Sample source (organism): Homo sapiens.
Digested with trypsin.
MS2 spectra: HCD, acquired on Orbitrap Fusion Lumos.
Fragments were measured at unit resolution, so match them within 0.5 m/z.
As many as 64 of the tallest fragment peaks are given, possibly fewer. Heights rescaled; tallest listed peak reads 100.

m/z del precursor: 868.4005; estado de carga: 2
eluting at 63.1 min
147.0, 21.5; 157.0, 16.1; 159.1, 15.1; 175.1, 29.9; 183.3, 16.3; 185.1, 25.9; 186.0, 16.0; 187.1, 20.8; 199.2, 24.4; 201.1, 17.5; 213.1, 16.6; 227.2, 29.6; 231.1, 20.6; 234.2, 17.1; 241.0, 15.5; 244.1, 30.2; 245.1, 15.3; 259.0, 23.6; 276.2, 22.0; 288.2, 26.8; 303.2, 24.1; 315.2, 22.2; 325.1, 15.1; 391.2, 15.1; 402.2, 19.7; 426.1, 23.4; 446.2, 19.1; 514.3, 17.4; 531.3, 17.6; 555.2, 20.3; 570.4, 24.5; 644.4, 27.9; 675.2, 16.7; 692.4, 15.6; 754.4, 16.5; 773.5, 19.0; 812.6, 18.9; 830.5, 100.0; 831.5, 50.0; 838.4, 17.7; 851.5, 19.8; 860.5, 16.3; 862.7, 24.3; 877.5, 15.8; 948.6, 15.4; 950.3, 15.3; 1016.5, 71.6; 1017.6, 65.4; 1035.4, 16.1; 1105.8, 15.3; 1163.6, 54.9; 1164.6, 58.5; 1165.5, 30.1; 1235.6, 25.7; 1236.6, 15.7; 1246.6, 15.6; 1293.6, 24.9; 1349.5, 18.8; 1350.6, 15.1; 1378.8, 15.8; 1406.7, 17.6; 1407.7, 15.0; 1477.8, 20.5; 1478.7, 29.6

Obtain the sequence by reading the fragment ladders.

Since the precursor at m/z 868.4005 has charge 2+, its neutral mass is 1734.786 Da.

y ladder as read from the C-terminus, with water plus a proton (19.018) as the base:
y1 175.1: +156.1 = R
y2 303.2: +128.1 = K/Q
y3 402.2: +99.0 = V
y4 531.3: +129.1 = E
y5 644.4: +113.1 = L/I
y6 773.5: +129.1 = E
y7 830.5: +57.0 = G
y8 1016.5: +186.0 = W
y9 1163.6: +147.1 = F
y 1349.5: +185.9 = possibly W, or A + D, or E + G, or S + V
y 1406.7: +57.2 = G
y 1477.8: +71.1 = A
What remains between the final y ion and the whole peptide (MH+)? 258.0 = perhaps E + E

Result: <gap 258.0>AG<gap 185.9>FWGELEV(K/Q)R, incomplete where a mass is shown. L is written for L/I.

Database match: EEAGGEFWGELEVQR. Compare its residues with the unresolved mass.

The gap of 258.0 is EE, calculated 258.085.
The gap of 185.9 is GE, calculated 186.064.
The peptide's calculated mass is 1734.785 Da.

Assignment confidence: secure
Ions assigned: 175.1: y1, 303.2: y2, 402.2: y3, 531.3: y4, 644.4: y5, 773.5: y6, 830.5: y7, 1016.5: y8, 1163.6: y9, 1349.5: y11, 1406.7: y12, 1477.8: y13, 259.0: b2, 157.0: y1-H2O, 514.3: y4-NH3, 241.0: b2-H2O, 426.1: b5-H2O, 555.2: b6-H2O, 231.1: a2, 159.1: immonium W, 831.5: y7 M+1, 1350.6: y11 M+1, 1407.7: y12 M+1